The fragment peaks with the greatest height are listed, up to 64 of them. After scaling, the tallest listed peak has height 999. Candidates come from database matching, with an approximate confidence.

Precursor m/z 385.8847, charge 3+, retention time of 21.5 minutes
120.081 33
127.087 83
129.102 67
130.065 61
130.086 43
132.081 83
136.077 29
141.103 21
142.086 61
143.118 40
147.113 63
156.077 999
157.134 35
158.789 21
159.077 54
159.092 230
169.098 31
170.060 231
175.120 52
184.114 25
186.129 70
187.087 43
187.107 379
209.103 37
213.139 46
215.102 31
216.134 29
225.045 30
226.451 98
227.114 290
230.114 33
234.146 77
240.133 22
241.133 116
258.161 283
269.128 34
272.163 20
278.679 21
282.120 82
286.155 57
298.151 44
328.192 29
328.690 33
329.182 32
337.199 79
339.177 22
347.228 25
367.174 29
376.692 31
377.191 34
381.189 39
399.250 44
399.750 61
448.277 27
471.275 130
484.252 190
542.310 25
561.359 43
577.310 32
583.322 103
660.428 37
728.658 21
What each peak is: y1 = 147.113, y2 = 234.146, y3 = 347.228, y4 = 448.277, y5 = 561.359, y6 = 660.428, y7++ = 399.250, y9++ = 471.275, b2 = 215.102, b6++ = 298.151, y1-H2O = 129.102, y1-NH3 = 130.086, y2-H2O = 216.134, a2 = 187.107
Possible peptides: {"DVSGHVITLSK": "firm, 99%"}
Bond coverage: 8 of 10
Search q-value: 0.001
Order taken from the database: D1-V2, S3-G4

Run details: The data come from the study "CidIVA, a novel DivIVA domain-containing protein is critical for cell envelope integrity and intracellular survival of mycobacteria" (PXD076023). The study examines the function of DivIVA-domain proteins of Mycobacterium smegmatis, here the interaction partners of Msm5083 in lipid biogenesis. Anti-FLAG immunoprecipitates from a strain expressing 3XFLAG-tagged Msm5083 and from a control strain carrying the empty 3XFLAG vector, both grown 12 h, were compared in four biological replicates each. enzyme=trypsin. Mass spectrometer: orbitrap. Fragmentation method: HCD.